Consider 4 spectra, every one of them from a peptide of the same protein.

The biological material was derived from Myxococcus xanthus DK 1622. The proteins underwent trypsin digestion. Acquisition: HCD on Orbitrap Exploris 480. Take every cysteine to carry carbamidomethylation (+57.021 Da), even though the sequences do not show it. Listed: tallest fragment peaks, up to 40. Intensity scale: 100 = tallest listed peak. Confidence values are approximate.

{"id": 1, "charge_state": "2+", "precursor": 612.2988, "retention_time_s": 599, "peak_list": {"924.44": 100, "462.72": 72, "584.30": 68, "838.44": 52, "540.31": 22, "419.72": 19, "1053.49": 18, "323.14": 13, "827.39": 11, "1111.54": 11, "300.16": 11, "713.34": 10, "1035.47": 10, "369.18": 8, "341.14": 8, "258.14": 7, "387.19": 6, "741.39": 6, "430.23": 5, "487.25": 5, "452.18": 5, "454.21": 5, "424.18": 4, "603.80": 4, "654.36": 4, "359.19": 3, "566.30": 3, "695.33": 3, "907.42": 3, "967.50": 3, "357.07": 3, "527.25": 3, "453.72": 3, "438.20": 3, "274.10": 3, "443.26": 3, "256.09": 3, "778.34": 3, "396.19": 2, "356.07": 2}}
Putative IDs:
  AVEPNEPGPGEK (firm, 99%)
Peaks accounted for: 258.14 -> y2-H2O, 300.16 -> b3, 430.23 -> y4, 438.20 -> internal PNEP, 453.72 -> y9-H2O²⁺, 454.21 -> y9-NH3²⁺, 462.72 -> y9²⁺, 487.25 -> y5, 527.25 -> y10²⁺, 566.30 -> y6-H2O, 584.30 -> y6, 695.33 -> y7-H2O, 713.34 -> y7, 827.39 -> y8, 907.42 -> y9-NH3, 924.44 -> y9, 1035.47 -> y10-H2O, 1053.49 -> y10
Likely also present: IGSEPSNPPAGAK (2+), giving 387.19 -> b4, 443.26 -> y5, 540.31 -> y6, 654.36 -> y7, 741.39 -> y8, 838.44 -> y9, 1111.54 -> y12

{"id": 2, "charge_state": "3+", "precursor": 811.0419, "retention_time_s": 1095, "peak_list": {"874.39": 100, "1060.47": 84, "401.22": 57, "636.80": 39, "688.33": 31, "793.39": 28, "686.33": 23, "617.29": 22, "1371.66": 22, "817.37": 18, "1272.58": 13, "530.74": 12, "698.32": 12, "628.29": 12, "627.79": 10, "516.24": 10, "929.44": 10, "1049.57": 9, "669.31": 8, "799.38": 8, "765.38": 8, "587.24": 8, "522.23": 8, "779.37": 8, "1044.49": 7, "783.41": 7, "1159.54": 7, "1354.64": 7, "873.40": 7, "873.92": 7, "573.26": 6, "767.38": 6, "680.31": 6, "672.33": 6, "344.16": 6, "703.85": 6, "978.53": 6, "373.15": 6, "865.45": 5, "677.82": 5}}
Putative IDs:
  ASGQTQIKDNNDVWGEATDPER (firm, 99%)
Peaks accounted for: 344.16 -> b4, 373.15 -> internal WGE, 401.22 -> y3, 516.24 -> y4, 522.23 -> y9-NH3²⁺, 530.74 -> y9²⁺, 573.26 -> b6, 617.29 -> y5, 627.79 -> b12-H2O²⁺, 628.29 -> b12-NH3²⁺, 636.80 -> b12²⁺, 677.82 -> b13-NH3²⁺, 686.33 -> b13²⁺, 688.33 -> y6, 779.37 -> b14²⁺, 817.37 -> y7, 874.39 -> y8, 1044.49 -> y18²⁺, 1060.47 -> y9, 1159.54 -> y10, 1272.58 -> b12, 1354.64 -> b13-NH3, 1371.66 -> b13

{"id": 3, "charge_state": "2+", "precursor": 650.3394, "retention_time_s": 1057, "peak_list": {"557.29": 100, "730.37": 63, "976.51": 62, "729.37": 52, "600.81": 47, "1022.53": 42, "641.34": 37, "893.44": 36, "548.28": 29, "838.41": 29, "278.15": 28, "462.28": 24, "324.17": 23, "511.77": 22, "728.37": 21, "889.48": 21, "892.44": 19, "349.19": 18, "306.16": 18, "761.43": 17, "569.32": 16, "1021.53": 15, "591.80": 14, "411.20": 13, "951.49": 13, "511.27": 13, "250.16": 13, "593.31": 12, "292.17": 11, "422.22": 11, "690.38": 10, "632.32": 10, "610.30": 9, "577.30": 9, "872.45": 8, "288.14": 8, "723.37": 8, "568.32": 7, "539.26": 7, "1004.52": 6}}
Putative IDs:
  VSHSQALDIAMK (firm, 99%)
Peaks accounted for: 278.15 -> y2, 306.16 -> b3-H2O, 324.17 -> b3, 349.19 -> y3, 411.20 -> b4, 462.28 -> y4, 511.77 -> b10²⁺, 539.26 -> b5, 548.28 -> y10-H2O²⁺, 557.29 -> y10²⁺, 577.30 -> y5, 591.80 -> y11-H2O²⁺, 600.81 -> y11²⁺, 610.30 -> b6, 641.34 -> parent-H2O²⁺, 690.38 -> y6, 723.37 -> b7, 761.43 -> y7, 838.41 -> b8, 872.45 -> y8-NH3, 889.48 -> y8, 951.49 -> b9, 976.51 -> y9, 1004.52 -> b10-H2O, 1022.53 -> b10

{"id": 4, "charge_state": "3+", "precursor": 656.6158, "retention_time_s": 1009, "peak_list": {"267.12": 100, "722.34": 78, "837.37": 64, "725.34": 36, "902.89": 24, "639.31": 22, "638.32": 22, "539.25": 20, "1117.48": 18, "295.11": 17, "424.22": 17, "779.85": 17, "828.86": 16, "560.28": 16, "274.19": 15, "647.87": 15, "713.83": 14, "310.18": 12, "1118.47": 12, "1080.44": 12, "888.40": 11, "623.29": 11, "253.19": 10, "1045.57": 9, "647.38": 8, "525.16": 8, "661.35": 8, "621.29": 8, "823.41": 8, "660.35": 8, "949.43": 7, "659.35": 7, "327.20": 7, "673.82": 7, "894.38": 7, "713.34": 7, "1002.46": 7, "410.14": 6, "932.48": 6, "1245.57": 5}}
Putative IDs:
  YMDDPTKDNYSVDNYK (firm, 99%)
Peaks accounted for: 267.12 -> a2, 295.11 -> b2, 310.18 -> y2, 327.20 -> internal PTK, 410.14 -> b3, 424.22 -> y3, 525.16 -> b4, 539.25 -> y4, 621.29 -> y5-NH3, 623.29 -> y10²⁺, 638.32 -> y5, 673.82 -> y11²⁺, 713.34 -> y12-H2O²⁺, 713.83 -> y12-NH3²⁺, 722.34 -> y12²⁺, 725.34 -> y6, 779.85 -> y13²⁺, 828.86 -> y14-NH3²⁺, 837.37 -> y14²⁺, 894.38 -> y15-NH3²⁺, 902.89 -> y15²⁺, 1002.46 -> y8, 1080.44 -> b9, 1117.48 -> y9, 1245.57 -> y10

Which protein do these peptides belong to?
Peptidase, M4 (Thermolysin) family (MXAN_2754, Q1D8Q2).

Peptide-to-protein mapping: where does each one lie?
VSHSQALDIAMK (169-180), AVEPNEPGPGEK (391-402), ASGQTQIKDNNDVWGEATDPER (448-469), YMDDPTKDNYSVDNYK (613-628).

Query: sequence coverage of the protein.
Coverage = 62/725 residues = 9%.